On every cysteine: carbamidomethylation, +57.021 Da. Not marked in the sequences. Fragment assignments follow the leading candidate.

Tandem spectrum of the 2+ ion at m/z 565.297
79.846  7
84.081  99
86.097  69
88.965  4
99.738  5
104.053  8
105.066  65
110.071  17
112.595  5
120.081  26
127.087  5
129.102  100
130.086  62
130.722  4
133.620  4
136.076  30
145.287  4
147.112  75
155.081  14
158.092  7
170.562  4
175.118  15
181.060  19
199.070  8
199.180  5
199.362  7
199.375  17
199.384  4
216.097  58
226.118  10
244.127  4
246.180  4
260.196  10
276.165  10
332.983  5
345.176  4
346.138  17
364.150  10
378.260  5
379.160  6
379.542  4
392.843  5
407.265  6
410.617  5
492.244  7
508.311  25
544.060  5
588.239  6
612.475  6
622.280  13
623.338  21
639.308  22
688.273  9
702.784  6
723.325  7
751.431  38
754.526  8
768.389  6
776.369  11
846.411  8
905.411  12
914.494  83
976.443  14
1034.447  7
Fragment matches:
m/z 84.08: immonium K-NH3
m/z 86.10: immonium L/I
m/z 120.08: immonium F
m/z 129.10: y1-H2O
m/z 130.09: y1-NH3
m/z 136.08: immonium Y
m/z 147.11: y1
m/z 199.07: b2-NH3
m/z 216.10: b2
m/z 244.13: int KD
m/z 260.20: y2
m/z 345.18: int KDT
m/z 346.14: int DTF-H2O
m/z 364.15: int DTF
m/z 379.16: b3
m/z 407.27: y3
m/z 492.24: b8++
m/z 508.31: y4
m/z 622.28: b5
m/z 623.34: y5
m/z 723.33: b6
m/z 751.43: y6
m/z 914.49: y7
Top candidate: SQYKDTFLK
Conf.: 0.99
Molecular formula: C52H80N12O16 | Monoisotopic mass: 1128.5815 Da | Bond coverage: 7 of 8 | Species: Schistosoma mansoni | Order not fixed by the main ion series: S1-Q2

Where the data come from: Organism(s): Schistosoma mansoni. Reanalysis of shotgun proteomics data from dissected esophageal fragments of adult Schistosoma mansoni worms, aimed at characterising esophageal gland proteins (such as MEG proteins) as potential vaccine antigens. The original design compared esophageal fragments with the posterior male body as a reference proteome. Sample details: material: esophageal fragment of adult worm; time: adult, 45 days after mouse infection. Protease used: trypsin. Spectrometer: Q Exactive HF.